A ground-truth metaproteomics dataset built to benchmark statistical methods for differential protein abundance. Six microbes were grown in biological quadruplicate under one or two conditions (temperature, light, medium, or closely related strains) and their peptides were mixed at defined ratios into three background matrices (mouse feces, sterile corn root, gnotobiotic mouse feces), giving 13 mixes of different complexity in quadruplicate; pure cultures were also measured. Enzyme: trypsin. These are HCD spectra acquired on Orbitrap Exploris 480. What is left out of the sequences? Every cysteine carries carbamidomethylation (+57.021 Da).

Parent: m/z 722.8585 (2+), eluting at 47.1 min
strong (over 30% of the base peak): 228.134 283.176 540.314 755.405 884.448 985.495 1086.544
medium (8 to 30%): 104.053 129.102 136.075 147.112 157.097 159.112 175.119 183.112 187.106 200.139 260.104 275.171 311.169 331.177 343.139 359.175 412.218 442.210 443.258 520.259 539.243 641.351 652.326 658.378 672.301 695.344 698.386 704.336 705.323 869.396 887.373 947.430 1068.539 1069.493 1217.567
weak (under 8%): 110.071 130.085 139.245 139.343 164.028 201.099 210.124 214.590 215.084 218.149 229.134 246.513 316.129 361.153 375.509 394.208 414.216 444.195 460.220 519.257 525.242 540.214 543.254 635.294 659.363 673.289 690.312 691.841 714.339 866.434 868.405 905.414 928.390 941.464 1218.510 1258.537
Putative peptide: VGAMTTEGGTPPAGAK
Certainty: very strong, 99%
Runners-up: none in contention
Mods: none
Elemental formula: C60H101N17O22S
Theoretical neutral mass: 1443.7028 Da
Precursor neutral mass: 1443.702 Da
Order taken from the database: V1-G2, P12-A13
Labelled peaks: y6 at 540.314 | y9 at 755.405 | y12 at 1086.544 | b3 at 228.134 | y11 at 985.495 | y10 at 884.448 | y8 at 698.386 | b2 at 157.097 | a2 at 129.102 | y1 at 147.112 | y7 at 641.351 | b5-H2O at 442.210 | immonium M at 104.053 | y5 at 443.258 | y13 at 1217.567 | b4 at 359.175 | a3 at 200.139 | int(GAM) at 260.104 | y3 at 275.171 | y12-H2O at 1068.539 | b7-H2O at 672.301 | a4 at 331.177 | b5 at 460.220 | y1-NH3 at 130.085 | y10-H2O at 866.434 | b6-H2O at 543.254 | b3-H2O at 210.124 | int(PPAGA) at 394.208 | int(GAMT) at 361.153 | y2 at 218.149 | b7 at 690.312 | b10 at 905.414 | prec-NH3^2+ at 714.339